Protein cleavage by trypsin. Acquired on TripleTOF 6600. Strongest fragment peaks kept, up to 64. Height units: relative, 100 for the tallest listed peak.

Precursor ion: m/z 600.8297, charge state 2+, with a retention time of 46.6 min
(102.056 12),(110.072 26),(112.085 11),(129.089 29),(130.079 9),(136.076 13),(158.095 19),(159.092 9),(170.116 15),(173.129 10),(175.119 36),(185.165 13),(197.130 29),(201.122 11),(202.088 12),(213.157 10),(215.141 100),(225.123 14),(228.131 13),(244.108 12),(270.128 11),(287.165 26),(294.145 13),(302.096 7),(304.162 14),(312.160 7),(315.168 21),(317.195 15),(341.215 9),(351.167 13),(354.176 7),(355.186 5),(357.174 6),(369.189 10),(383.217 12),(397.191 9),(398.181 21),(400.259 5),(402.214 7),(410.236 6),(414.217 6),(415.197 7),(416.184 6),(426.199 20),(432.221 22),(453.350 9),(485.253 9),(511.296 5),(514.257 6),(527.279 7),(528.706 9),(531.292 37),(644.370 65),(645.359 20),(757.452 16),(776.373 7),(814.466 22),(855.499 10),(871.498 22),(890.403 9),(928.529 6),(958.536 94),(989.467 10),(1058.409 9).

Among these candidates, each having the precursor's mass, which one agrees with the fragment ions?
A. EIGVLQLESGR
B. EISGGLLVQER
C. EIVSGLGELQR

Choose B, EISGGLLVQER. b and y ions matched to peaks: 2 for A, 9 for B and 2 for C.

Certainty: very high
Labelled peaks: 175.12 y1+; 304.16 y2+; 432.22 y3+; 531.29 y4+; 644.37 y5+; 757.45 y6+; 814.47 y7+; 871.50 y8+; 958.54 y9+; 158.10 y1-NH3+; 414.22 y3-H2O+; 415.20 y3-NH3+; 514.26 y4-NH3+; 225.12 b2-H2O+; 312.16 b3-H2O+; 426.20 b5-H2O+; 102.06 a1+; 215.14 a2+; 173.13 internal-IS-CO; 201.12 internal-IS; 315.17 internal-ISGG; 357.17 internal-VQE